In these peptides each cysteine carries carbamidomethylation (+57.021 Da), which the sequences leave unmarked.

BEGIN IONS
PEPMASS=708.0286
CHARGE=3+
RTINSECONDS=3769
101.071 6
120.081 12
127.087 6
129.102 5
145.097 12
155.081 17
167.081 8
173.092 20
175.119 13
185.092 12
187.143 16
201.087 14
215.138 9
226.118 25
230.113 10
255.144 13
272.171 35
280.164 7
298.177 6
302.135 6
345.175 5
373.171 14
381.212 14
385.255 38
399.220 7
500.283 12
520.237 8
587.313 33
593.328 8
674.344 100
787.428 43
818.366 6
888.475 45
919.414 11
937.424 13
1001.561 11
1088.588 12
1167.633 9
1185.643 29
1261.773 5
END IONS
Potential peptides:
  ATAEFSTQTPSLTLSSDIPR | 99%
Mods: none | Error: +2.4 ppm | Matched intensity: 95% | Backbone bonds with an ion: 14 of 19 | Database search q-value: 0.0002 | Source protein: Protein bassoon (Bsn, O88737) | Stretches of unproven order: A1-T2, A3-E4, S6-T9
Peak identities: immonium Q = 101.071 | immonium F = 120.081 | a2+ = 145.097 | b2-H2O+ = 155.081 | internal PS-H2O = 167.081 | b2+ = 173.092 | y1+ = 175.119 | internal PS = 185.092 | internal LT-CO = 187.143 | internal AE = 201.087 | internal LT = 215.138 | b3-H2O+ = 226.118 | internal TQ = 230.113 | y2-NH3+ = 255.144 | y2+ = 272.171 | internal PSL-H2O = 280.164 | internal PSL = 298.177 | internal TAE = 302.135 | a4+ = 345.175 | b4+ = 373.171 | y3+ = 385.255 | internal TPSL = 399.220 | y4+ = 500.283 | b5+ = 520.237 | y5+ = 587.313 | y11++ = 593.328 | y6+ = 674.344 | y7+ = 787.428 | b8-H2O+ = 818.366 | y8+ = 888.475 | b9-H2O+ = 919.414 | b9+ = 937.424 | y9+ = 1001.561 | y10+ = 1088.588 | y11-H2O+ = 1167.633 | y11+ = 1185.643

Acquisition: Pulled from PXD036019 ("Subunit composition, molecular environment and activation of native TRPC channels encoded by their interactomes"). Organisms in this study: Mus musculus and Rattus norvegicus. The sample: material: brain plasma membrane-enriched fraction; genotype: TRPC1 knockout; treatment: affinity purification with anti-TRPC1 antibodies (1A+1B); extract: solubilised in ComplexioLyte CL-91. The protein sample was treated with trypsin for digestion.